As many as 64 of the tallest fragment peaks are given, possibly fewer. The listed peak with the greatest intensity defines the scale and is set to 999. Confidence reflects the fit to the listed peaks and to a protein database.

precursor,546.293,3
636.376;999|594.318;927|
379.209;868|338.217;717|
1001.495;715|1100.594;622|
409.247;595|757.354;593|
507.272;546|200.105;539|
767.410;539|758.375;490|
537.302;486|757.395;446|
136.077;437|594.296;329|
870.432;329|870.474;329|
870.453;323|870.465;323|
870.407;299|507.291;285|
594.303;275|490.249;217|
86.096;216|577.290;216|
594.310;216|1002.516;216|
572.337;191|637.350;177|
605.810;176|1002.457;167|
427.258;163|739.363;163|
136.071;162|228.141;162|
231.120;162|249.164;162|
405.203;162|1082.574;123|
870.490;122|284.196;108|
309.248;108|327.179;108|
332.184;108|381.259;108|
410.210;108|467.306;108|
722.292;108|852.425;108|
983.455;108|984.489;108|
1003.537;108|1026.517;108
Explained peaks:
86.096: imm L/I
136.077: imm Y
200.105: int. AQ
379.209: y3
409.247: b4
490.249: y4-NH3
507.272: y4
537.302: b5
594.296: y5
605.810: y10-H2O²⁺
636.376: b6
739.363: y6-H2O
757.354: y6
767.410: b7
852.425: y7-H2O
870.453: y7
1001.495: y8
1026.517: b9-NH3
Ranked matches:
1) [Gln->pyro-Glu]-QLIAQVMLYSQGFR (high, 99%)
Modifications: cyclisation to pyroglutamate on the N-terminus | Monoisotopic mass: 1635.8443 Da | Explained intensity: 48% | Cleavages seen: 8 of 13 | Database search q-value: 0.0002 | Protein match: Cytoplasmic dynein 1 heavy chain 1 (DYNC1H1, Q14204) | Location: 2047-2060 | Residues the ladder does not order: Q1-A4, G12-R14

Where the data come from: The analysed material came from Homo sapiens. Proteolysis: trypsin. Data were collected on TripleTOF 5600.